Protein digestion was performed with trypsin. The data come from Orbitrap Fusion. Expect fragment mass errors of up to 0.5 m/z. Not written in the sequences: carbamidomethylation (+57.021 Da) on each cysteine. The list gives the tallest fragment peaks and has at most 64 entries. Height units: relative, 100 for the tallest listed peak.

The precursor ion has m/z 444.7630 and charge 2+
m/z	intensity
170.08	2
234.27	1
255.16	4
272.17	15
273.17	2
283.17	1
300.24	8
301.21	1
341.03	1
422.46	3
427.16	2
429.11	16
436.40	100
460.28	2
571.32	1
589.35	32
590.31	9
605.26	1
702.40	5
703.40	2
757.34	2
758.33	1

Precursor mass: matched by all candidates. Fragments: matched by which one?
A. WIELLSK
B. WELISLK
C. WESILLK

A, peptide WIELLSK. b and y ions matched in the spectrum: 6 for A, 3 for B and 1 for C.

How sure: 99%
Explained peaks: a2 (272.17), b2 (300.24), b3 (429.11), y4 (460.28), y5 (589.35), y5 13C (590.31), y6 (702.40), y6 13C (703.40)